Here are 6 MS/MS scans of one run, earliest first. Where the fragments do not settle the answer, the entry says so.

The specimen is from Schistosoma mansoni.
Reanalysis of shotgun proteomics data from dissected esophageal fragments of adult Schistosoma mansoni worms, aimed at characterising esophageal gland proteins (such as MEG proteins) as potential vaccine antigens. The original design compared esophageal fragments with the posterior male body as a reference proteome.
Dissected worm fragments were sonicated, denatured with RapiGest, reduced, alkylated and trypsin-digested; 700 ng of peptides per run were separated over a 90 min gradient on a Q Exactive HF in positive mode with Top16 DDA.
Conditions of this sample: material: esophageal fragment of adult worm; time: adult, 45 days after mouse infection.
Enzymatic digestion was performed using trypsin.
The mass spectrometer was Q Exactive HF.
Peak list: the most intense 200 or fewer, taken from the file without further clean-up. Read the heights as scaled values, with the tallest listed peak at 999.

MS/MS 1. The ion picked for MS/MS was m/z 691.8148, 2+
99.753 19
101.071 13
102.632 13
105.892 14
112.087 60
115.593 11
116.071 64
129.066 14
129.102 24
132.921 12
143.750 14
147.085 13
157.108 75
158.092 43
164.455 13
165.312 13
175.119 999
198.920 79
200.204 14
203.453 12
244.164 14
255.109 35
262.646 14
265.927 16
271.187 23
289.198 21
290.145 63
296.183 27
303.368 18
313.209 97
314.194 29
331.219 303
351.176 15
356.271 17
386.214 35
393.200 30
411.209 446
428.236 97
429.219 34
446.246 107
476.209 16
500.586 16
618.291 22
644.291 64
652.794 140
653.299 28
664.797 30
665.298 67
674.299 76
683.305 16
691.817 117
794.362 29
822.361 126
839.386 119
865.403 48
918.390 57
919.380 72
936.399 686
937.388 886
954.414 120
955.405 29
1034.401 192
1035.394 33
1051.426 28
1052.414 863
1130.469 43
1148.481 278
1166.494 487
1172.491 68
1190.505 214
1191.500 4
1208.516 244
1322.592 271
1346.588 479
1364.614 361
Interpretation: no reliable match

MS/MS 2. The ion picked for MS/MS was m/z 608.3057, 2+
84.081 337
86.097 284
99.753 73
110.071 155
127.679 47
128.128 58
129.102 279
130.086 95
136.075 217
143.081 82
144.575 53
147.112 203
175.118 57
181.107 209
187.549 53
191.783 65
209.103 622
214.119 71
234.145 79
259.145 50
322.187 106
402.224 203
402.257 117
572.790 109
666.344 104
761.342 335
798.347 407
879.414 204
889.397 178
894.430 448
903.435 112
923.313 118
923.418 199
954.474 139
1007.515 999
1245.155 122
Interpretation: AHLNNPEIASK and a sodium ion in place of a proton (+21.982 Da), position not fixed by the fragments, probability 0.90
Marked peaks: y9 at 1007.515, b2 at 209.103, y8 at 894.430, b7 at 798.347, immonium K-NH3 at 84.081, immonium L/I at 86.097, y1-H2O at 129.102, a2 at 181.107, y1 at 147.112, immonium H at 110.071, y10²⁺ at 572.790, b3 at 322.187, y6 at 666.344, y1-NH3 at 130.086, y2 at 234.145

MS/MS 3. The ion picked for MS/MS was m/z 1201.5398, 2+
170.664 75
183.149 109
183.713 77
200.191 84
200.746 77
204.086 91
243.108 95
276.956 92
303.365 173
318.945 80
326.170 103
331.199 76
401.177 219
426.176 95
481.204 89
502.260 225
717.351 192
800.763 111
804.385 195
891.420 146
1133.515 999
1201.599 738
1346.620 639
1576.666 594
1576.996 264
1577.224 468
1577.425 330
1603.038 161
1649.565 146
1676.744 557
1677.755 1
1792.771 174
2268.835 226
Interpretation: TGQNPIDGGTN[Deamidated]GGVGANSSGSAGGGPSK, probability 0.90
Marked peaks: y14 at 1133.515, y17 at 1346.620, y21 at 1676.744, y6 at 502.260, b4 at 401.177, y10 at 804.385, y9 at 717.351, y11 at 891.420, int PID at 326.170, int QN at 243.108, b5-NH3 at 481.204, y3 at 331.199, y21 isotope at 1677.755

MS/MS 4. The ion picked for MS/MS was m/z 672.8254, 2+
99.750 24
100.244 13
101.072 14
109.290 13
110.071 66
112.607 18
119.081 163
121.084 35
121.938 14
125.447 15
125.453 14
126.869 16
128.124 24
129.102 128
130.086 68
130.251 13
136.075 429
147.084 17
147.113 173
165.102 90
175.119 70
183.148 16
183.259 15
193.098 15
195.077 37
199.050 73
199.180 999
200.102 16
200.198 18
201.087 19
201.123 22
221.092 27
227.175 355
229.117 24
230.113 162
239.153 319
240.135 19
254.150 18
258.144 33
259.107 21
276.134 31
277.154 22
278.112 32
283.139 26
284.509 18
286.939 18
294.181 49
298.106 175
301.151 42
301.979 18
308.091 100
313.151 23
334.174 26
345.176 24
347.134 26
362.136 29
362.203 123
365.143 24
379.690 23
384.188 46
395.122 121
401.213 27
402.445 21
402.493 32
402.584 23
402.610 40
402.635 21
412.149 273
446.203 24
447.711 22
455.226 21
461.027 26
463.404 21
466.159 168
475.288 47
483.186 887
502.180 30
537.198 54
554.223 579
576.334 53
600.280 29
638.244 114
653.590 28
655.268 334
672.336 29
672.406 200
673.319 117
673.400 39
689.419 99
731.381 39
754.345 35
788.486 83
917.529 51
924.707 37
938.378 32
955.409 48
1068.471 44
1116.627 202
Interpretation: IIYGGSVTAANC[Trioxidation]K, probability 0.90
Marked peaks: a2 at 199.180, y4 at 483.186, y5 at 554.223, immonium Y at 136.075, b2 at 227.175, y6 at 655.268, y3 at 412.149, y2 at 298.106, y1 at 147.113, y4-NH3 at 466.159, y1-H2O at 129.102, y3-NH3 at 395.122, y6-NH3 at 638.244, y1-NH3 at 130.086, y5-NH3 at 537.198, y10 at 955.409, int GGSV at 301.151, y7 at 754.345, int YGG at 278.112, y10-NH3 at 938.378, int YG at 221.092, int IYG at 334.174, int YGGS at 365.143, int GSVT at 345.176, int IY at 277.154, int VT at 201.123, int YG-CO at 193.098

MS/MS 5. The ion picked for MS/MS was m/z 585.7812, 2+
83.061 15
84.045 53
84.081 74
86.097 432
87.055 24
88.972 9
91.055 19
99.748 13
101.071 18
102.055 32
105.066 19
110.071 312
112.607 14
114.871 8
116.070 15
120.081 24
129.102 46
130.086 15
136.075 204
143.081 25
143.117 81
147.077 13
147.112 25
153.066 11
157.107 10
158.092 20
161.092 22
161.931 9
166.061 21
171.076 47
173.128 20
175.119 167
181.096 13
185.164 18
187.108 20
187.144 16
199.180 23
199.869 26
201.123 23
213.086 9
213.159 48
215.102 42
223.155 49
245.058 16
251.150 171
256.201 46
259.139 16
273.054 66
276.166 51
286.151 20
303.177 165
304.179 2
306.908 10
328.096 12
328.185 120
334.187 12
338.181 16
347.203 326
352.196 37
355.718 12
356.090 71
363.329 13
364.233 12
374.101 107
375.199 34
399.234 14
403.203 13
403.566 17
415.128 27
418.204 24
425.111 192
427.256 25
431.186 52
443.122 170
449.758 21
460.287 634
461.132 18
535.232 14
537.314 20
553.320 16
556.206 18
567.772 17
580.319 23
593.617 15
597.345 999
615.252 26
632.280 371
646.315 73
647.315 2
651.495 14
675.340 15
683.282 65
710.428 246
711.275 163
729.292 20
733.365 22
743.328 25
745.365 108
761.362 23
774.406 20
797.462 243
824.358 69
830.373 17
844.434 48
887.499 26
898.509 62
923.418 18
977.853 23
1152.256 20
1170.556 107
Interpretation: C[Pyro-carbamidomethyl]ETSLHLATR, probability 0.75; alternatively other, probability 0.25
Marked peaks: y5 at 597.345, y4 at 460.287, immonium L/I at 86.097, y3 at 347.203, immonium H at 110.071, y6 at 710.428, y7 at 797.462, int LH at 251.150, b4-H2O at 443.122, y1 at 175.119, b6 at 711.275, precursor at 1170.556, b3 at 374.101, b3-H2O at 356.090, b7 at 824.358, b2 at 273.054, a6 at 683.282, y8 at 898.509, immonium E-H2O at 84.045, y2 at 276.166, int LH-CO at 223.155, immonium E at 102.055, int SL at 201.123, y5-NH3 at 580.319, y8²⁺ at 449.758, int SL-CO at 173.128, y1-NH3 at 158.092, b4 at 461.132, b5-H2O at 556.206, a2 at 245.058, int SLH at 338.181, y2-NH3 at 259.139, y7²⁺ at 399.234, y6²⁺ at 355.718, int LHL at 364.233, y1-H2O at 157.107

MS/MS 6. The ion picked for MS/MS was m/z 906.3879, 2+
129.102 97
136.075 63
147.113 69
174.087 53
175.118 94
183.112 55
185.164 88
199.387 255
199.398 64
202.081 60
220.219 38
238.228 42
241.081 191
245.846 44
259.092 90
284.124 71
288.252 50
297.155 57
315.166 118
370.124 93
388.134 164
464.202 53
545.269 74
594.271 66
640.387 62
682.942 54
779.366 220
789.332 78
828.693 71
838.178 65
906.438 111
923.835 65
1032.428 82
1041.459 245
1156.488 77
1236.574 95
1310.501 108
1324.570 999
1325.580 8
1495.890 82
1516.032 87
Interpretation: EEEVPADFDFSSPEGR at M+1, probability 0.99
Marked peaks: y12 at 1324.570, y9 at 1041.459, y7 at 779.366, b2-H2O at 241.081, b3 at 388.134, y1 at 175.118, b3-H2O at 370.124, b2 at 259.092, y10 at 1156.488, y5 at 545.269, int PAD at 284.124, y12 isotope at 1325.580